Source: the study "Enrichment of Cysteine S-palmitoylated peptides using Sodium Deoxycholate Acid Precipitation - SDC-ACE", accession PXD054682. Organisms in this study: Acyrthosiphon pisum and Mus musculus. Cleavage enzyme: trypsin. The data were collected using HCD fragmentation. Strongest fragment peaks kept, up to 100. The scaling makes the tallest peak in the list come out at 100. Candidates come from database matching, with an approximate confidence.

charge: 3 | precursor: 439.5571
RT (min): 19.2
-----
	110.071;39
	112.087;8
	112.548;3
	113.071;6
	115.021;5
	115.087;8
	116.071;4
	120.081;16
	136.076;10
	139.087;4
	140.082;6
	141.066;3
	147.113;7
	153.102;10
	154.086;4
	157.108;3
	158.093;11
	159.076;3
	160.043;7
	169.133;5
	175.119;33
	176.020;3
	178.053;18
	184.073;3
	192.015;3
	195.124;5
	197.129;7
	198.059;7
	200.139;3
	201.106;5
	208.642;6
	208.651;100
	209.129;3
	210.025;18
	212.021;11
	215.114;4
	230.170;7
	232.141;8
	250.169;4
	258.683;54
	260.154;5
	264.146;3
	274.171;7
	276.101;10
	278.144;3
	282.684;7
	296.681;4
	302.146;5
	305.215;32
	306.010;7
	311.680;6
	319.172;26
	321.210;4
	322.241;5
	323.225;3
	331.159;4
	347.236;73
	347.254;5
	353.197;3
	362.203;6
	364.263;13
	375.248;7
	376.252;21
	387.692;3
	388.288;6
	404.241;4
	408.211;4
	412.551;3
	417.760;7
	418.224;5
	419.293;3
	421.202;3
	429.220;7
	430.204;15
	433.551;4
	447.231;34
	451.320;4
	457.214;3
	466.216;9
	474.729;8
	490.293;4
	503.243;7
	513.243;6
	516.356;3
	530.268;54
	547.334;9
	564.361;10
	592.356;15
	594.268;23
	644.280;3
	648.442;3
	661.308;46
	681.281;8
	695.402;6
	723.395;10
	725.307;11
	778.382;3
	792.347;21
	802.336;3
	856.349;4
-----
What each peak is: {"immonium R-NH3": 112.087, "y1-H2O": 157.108, "y1-NH3": 158.093, "y1": 175.119, "y2-NH3": 215.114, "y2": 232.141, "b2²⁺": 296.681, "y3-NH3": 302.146, "cleaved tag": 305.215, "y3": 319.172, "b3-H2O²⁺": 353.197, "b3²⁺": 362.203, "prec-CH4SO³⁺": 418.224, "y4-H2O": 429.220, "y4-NH3": 430.204, "prec-H2O³⁺": 433.551, "y4": 447.231, "y5-CH4SO": 530.268, "a2": 564.361, "b2": 592.356, "y5": 594.268, "y6-CH4SO": 661.308, "a3": 695.402, "b3": 723.395, "y6": 725.307, "y7-CH4SO": 792.347, "y7": 856.349}
Leading candidate: [TMTpro]-RMMM[Oxidation]QSGR, probability 99%
PTMs: a TMTpro tag on the N-terminus and oxidation on M4
Molecular formula: C45[13C]7H94N16[15N]2O15S3
Calculated monoisotopic mass: 1315.6484 Da
Bonds covered: 7 of 7
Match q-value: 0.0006
Neutral mass: 1315.649 Da